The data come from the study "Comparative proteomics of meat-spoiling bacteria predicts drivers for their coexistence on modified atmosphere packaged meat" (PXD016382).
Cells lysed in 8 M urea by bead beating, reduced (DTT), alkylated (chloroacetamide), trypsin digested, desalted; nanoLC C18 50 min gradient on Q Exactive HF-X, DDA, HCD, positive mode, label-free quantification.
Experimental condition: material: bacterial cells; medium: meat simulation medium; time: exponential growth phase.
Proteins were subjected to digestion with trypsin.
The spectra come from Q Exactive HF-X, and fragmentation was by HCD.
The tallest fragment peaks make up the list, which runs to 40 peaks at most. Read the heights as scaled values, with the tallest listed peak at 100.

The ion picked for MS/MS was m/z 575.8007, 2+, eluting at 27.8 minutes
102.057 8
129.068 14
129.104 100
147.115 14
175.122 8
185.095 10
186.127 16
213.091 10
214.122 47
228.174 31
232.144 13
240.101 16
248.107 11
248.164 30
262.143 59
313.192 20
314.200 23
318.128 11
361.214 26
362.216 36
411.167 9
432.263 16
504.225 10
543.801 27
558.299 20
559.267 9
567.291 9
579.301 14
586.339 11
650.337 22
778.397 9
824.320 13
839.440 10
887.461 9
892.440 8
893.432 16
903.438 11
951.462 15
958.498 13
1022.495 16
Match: KAGGVLDM[+15.9949]DTK (confidence 0.90)
Mods: oxidation on M8; Precursor mass error: +14.7 ppm; Cleavages seen: 4 of 10; Measured neutral mass: 1149.587 Da
Peaks accounted for:
129.104 y1-H2O
147.115 y1
248.164 y2
543.801 precursor-CH4SO++
567.291 precursor-NH3++
839.440 b9-CH4SO
887.461 y9-CH4SO
903.438 b9
951.462 y9
958.498 y10-CH4SO
1022.495 y10
Probable co-eluting peptide: EQNGAAM[+15.9949]SLGR (2+), giving y1 175.122, y2 232.144, y4 432.263, y5 579.301, y6 650.337, y8 778.397, y9 892.440